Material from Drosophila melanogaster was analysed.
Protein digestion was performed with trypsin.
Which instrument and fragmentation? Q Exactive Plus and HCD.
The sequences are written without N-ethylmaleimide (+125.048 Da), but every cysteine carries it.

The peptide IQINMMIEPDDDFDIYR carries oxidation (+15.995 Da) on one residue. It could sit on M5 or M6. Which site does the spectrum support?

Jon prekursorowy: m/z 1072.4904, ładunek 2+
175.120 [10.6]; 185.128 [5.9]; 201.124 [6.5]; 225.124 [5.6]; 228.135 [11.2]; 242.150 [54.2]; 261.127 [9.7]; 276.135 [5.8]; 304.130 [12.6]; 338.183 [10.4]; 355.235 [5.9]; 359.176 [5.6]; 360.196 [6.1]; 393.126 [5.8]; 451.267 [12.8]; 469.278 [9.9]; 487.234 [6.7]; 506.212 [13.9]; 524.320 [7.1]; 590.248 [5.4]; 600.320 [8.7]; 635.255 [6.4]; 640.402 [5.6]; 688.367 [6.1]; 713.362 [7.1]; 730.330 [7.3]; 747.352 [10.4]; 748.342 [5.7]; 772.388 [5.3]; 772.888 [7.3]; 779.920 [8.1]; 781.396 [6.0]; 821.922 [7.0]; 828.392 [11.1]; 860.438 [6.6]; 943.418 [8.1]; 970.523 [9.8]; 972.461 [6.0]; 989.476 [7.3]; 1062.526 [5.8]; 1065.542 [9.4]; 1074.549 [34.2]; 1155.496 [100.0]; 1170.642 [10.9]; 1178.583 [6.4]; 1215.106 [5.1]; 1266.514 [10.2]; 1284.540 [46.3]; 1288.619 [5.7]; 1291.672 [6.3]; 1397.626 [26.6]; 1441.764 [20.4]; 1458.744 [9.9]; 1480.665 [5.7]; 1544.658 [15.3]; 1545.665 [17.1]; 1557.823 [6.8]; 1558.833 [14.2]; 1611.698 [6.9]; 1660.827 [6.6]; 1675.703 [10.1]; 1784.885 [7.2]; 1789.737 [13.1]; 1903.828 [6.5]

With the modification at M6, the peptide reads IQINMM[+15.9949]IEPDDDFDIYR. A modification at M6 accounts for b5 at 600.320 and y12 at 1544.658, whereas one at M5 does not.

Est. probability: 0.99
Interpreted peaks: 175.120 -> y1, 225.124 -> b2-NH3, 228.135 -> internal-IN, 242.150 -> b2, 261.127 -> internal-M[+15.9949]I, 338.183 -> y2, 355.235 -> b3, 359.176 -> internal-INM, 393.126 -> internal-NMM[+15.9949], 451.267 -> y3, 469.278 -> b4, 487.234 -> internal-QINM, 506.212 -> internal-INMM[+15.9949], 600.320 -> b5, 713.362 -> y5, 730.330 -> b6-NH3, 747.352 -> b6, 828.392 -> y6, 860.438 -> b7, 943.418 -> y7, 972.461 -> b8-NH3, 989.476 -> b8, 1155.496 -> y9, 1284.540 -> y10, 1397.626 -> y11, 1480.665 -> y12-CH4SO, 1544.658 -> y12, 1545.665 -> y12 M+1, 1611.698 -> y13-CH4SO, 1675.703 -> y13, 1789.737 -> y14